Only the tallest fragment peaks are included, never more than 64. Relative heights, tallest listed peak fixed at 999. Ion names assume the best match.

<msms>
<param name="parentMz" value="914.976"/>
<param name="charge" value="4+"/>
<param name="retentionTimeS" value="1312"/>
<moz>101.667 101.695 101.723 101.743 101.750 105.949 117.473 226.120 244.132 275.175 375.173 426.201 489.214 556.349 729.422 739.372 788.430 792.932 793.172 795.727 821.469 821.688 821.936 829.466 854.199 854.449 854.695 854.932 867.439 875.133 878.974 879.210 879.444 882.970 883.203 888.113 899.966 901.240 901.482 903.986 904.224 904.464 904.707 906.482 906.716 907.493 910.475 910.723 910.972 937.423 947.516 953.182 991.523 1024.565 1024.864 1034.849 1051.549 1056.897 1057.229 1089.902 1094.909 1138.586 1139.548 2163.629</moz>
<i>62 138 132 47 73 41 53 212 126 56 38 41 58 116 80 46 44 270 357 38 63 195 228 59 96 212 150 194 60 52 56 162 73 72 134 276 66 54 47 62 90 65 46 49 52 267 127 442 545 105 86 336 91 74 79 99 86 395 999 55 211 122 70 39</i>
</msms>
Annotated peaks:
* 1057.229 = y31^3+ isotope
* 910.972 = prec-17^4+ isotope
* 910.723 = prec-17^4+
* 1056.897 = y31^3+
* 953.182 = y28^3+
* 907.493 = y27^3+
* 854.449 = y33^4+ isotope
* 226.120 = b3-18
* 1094.909 = y32^3+
* 854.695 = y33^4+ 2nd isotope
* 910.475 = prec-18^4+
* 244.132 = b3
* 1138.586 = y33^3+
* 556.349 = y6
* 937.423 = b9
* 854.199 = y33^4+
* 991.523 = y29^3+
* 729.422 = y21^3+
* 1024.565 = y30^3+
* 829.466 = y25^3+
* 489.214 = b5
* 275.175 = y3
* 875.133 = y26^3+
* 426.201 = int NPVD
* 375.173 = b4
First choice: GSVMNPVDHPHGGGEGRNPIGRNPVTPWGKPALGAK 90%
Modifications: none; Elemental formula: C159H250N52O46S; Calculated mass: 3655.8542 Da; Intensity explained: 57%; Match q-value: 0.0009

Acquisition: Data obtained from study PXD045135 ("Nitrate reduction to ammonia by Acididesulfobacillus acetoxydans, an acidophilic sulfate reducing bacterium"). Source organism: Acididesulfobacillus acetoxydans. The digesting enzyme was trypsin. Fragment spectra were generated by HCD and measured on Orbitrap Exploris 480.